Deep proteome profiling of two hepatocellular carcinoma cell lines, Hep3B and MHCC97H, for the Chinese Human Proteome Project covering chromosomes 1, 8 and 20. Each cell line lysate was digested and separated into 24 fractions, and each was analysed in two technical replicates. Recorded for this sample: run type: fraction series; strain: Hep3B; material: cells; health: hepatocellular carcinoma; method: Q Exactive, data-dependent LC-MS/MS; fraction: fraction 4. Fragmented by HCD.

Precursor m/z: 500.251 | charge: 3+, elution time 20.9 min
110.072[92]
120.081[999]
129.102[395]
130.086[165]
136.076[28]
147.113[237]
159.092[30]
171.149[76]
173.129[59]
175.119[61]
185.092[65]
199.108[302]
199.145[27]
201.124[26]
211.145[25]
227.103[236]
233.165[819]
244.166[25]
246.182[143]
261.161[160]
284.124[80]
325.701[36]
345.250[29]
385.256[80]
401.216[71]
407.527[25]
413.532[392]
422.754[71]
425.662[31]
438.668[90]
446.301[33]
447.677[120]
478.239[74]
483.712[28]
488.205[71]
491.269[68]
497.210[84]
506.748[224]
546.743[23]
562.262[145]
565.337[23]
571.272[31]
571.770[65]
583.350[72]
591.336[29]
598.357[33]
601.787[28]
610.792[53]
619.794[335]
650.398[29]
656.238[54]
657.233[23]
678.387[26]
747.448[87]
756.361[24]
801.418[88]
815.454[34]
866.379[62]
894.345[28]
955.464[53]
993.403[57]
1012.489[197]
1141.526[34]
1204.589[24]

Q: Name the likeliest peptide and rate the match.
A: FLPEGPC[Carbamidomethyl]DHTVVK, 99%

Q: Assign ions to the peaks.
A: {"147.113": "y1", "246.182": "y2", "345.250": "y3", "173.129": "y3++", "446.301": "y4", "583.350": "y5", "955.464": "y8", "478.239": "y8++", "1012.489": "y9", "506.748": "y9++", "1141.526": "y10", "571.272": "y10++", "619.794": "y11++", "413.532": "y11+++", "261.161": "b2", "129.102": "y1-H2O", "130.086": "y1-NH3", "565.337": "y5-H2O", "562.262": "y10-H2O++", "610.792": "y11-H2O++", "233.165": "a2", "171.149": "int VV-CO", "199.108": "int PE-CO", "199.145": "int VV", "201.124": "int TV", "211.145": "int LP", "227.103": "int PE", "284.124": "int PEG", "656.238": "int PEGPC[Carbamidomethyl]D", "110.072": "imm. H", "120.081": "imm. F"}